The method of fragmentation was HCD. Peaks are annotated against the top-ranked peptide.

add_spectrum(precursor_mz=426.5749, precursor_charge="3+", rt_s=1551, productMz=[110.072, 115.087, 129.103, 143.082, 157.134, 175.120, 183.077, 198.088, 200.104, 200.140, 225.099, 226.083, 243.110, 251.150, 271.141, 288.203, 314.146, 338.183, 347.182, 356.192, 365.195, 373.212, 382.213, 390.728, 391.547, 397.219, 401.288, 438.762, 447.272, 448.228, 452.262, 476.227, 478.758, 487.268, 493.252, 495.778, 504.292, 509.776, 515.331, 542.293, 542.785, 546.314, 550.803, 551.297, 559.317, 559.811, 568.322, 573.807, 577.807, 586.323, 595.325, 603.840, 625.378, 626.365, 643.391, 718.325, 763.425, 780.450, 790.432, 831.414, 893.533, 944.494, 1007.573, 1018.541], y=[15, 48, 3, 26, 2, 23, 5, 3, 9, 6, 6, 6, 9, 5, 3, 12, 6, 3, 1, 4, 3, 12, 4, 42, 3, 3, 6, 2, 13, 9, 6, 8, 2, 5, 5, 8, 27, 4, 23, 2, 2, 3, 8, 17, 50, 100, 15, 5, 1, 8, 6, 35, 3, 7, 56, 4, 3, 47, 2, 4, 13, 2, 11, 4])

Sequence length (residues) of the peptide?
Number of residues: 11.

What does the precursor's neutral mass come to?
Neutral mass = 3 × (m/z − 1.00728) = 1276.703 Da.

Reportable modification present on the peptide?
No, none.

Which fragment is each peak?
| m/z | ion |
|---|---|
| 175.12 | y1 +R |
| 288.20 | y2 +I |
| 401.29 | y3 +L |
| 515.33 | y4 +N |
| 643.39 | y5 +Q |
| 780.45 | y6 +H |
| 390.73 | y6++ |
| 893.53 | y7 +L |
| 447.27 | y7++ |
| 1007.57 | y8 +N |
| 504.29 | y8++ |
| 568.32 | y9++ +Q |
| 603.84 | y10++ +A |
| 143.08 | b2 +AA |
| 271.14 | b3 +Q |
| 626.37 | y5-NH3 |
| 763.43 | y6-NH3 |
| 382.21 | y6-NH3++ |
| 438.76 | y7-NH3++ |
| 495.78 | y8-NH3++ |
| 559.81 | y9-NH3++ |
| 595.33 | y10-NH3++ |
| 115.09 | a2 |
| 200.10 | internal AQ |
| 243.11 | internal QN |
| 251.15 | internal LH |
| 314.15 | internal AQN |
| 356.19 | internal QNL |
| 365.20 | internal NLH |
| 493.25 | internal QNLH |
| 110.07 | immonium H |

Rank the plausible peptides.
AAQNLHQNLIR - confident, 99%